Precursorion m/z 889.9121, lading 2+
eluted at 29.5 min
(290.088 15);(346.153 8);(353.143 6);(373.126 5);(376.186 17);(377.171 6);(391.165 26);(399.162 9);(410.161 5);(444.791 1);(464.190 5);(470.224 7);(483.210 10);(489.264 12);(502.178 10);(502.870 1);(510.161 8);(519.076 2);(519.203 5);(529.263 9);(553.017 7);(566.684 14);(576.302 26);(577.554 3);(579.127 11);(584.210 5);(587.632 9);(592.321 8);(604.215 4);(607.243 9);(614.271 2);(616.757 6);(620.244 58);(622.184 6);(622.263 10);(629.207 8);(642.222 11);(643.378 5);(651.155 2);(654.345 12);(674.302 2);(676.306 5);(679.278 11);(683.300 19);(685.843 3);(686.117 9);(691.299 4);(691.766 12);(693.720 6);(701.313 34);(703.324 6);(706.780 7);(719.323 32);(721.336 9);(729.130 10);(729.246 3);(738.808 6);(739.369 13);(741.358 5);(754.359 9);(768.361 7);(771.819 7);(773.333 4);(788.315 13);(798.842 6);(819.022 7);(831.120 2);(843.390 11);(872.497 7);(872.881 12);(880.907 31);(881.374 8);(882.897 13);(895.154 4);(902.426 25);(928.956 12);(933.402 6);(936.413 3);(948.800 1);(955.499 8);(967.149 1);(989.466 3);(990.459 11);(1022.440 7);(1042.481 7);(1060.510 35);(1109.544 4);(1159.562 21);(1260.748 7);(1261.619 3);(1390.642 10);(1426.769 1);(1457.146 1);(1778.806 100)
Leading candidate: SSDTQTVASYYSLDNK
Est. probability: 0.99
Formula: C75H115N19O31
Precursor mass error: +5.1 ppm
Explained intensity: 45%
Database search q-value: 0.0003
Neutral mass: 1777.810 Da
Termini: one end was not made by the enzyme
Order not fixed by the main ion series: S1-Q5, D14-K16
Identified fragments: 376.186 y3 +DNK; 489.264 y4 +L; 576.302 y5 +S; 739.369 y6 +Y; 902.426 y7 +Y; 989.466 y8 +S; 1060.510 y9 +A; 1159.562 y10 +V; 519.203 b5; 620.244 b6 +T; 719.323 b7 +V; 1042.481 y9-H2O; 685.843 y12-H2O++; 502.178 b5-NH3; 701.313 b7-H2O; 773.333 b8-NH3; 1022.440 b10-H2O; 880.907 parent-H2O++; 1778.806 parent

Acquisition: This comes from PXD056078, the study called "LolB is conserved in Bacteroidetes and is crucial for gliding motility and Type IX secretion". Taxonomy: Flavobacterium johnsoniae. The proteins were cleaved with trypsin. Which instrument? timsTOF Pro.